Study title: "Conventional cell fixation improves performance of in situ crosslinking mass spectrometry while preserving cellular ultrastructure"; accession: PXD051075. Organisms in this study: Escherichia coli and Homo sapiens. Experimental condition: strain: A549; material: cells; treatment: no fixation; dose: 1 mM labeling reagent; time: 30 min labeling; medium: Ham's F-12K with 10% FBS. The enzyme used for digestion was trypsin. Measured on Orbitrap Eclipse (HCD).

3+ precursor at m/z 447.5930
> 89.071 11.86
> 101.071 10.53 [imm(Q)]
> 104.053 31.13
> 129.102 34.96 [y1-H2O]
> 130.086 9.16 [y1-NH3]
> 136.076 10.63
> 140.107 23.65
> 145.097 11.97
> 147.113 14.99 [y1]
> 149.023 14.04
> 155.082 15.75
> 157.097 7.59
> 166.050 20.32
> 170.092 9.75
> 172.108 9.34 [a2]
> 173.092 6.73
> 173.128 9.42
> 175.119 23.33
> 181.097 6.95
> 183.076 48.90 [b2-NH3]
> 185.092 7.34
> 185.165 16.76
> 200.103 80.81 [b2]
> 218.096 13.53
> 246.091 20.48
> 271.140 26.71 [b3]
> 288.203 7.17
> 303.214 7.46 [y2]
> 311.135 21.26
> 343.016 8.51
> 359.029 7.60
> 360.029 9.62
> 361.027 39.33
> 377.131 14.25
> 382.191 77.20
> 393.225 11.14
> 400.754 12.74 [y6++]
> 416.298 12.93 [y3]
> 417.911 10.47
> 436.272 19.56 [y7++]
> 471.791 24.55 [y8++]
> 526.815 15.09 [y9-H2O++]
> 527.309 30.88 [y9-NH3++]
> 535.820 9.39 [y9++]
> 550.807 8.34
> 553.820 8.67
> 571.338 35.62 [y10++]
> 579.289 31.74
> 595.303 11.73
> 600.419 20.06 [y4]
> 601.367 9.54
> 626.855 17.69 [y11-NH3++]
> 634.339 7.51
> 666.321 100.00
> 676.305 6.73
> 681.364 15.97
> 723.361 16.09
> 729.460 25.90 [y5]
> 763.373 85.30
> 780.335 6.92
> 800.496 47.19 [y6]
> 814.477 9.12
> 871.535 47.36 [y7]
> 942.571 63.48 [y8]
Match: AQAQAAAEK(+56.03)LRK - good
Calculated mass: 1339.7572 Da; Error: -0.0 ppm; Matched intensity: 44%; Bonds covered: 10 of 11; Protein: Plectin (PLEC, Q15149); Protein positions: 2266-2277; Species: Homo sapiens; Measured neutral mass: 1339.757 Da; Order not shown by the fragments: A1-Q2